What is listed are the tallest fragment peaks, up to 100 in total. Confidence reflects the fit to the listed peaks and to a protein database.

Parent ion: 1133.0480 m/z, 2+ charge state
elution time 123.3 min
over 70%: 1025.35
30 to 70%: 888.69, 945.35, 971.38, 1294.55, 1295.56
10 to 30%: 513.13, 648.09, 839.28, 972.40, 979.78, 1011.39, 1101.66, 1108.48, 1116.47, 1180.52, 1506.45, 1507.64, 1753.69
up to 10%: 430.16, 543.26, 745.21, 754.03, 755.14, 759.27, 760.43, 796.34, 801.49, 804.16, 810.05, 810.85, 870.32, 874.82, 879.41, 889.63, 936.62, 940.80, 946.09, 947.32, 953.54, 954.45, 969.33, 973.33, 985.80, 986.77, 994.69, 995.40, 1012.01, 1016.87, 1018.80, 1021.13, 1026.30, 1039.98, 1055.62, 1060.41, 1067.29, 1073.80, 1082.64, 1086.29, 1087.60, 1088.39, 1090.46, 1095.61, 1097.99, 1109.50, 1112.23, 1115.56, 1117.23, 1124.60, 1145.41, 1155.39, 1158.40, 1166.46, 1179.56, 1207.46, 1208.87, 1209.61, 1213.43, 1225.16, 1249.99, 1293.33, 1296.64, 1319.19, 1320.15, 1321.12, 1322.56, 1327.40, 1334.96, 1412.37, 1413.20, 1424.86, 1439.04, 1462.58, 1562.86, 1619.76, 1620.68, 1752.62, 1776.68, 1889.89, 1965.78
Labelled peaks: {"y7+": 759.27, "y12+": 1294.55, "b3+ +(tmt)-APD": 513.13, "b9+": 1108.48, "b10+ +A": 1179.56, "b13+ +DPD": 1506.45, "b14+ +L": 1619.76, "b16++ +GV": 888.69, "b17++ +L": 945.35, "b18++ +C(cam)": 1025.35, "b9-H2O+": 1090.46, "y12++ or b11++": 648.09, "b8+ or y9+": 971.38, "y7+ M+1": 760.43, "b9+ M+1": 1109.50, "b13+ M+1": 1507.64, "b14+ M+1": 1620.68}
Candidates, best first: {"(tmt)-APDAGGC(cam)LHADPDLGVLC(cam)PT": 0.99}
Modified residues: a TMT 6/10/11-plex tag on the N-terminus, carbamidomethylation on C7 and carbamidomethylation on C18
Molecular formula: C93[13C]4H154N25[15N]O32S2
Precursor error: +2.0 ppm
Explained intensity: 42%
Bond coverage: 9 of 19
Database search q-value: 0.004
Source protein: Fibrinogen beta chain (FGB, P02675)
Location: 89-108
Observed mass: 2264.081 Da
Peptide ends: one end was not made by the enzyme
Order taken from the database: A1-D3, A4-L8, D11-D13, G15-V16, P19-T20

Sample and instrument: Taxonomy: Homo sapiens. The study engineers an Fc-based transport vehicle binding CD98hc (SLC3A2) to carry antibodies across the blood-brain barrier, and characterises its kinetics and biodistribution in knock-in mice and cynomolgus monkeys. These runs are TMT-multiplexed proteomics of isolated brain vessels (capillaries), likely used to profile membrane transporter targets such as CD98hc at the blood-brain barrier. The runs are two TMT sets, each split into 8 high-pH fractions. The protease used was trypsin. Spectra from Orbitrap Fusion, fragmentation method CID. Fragments were measured at unit resolution, so match them within 0.5 m/z.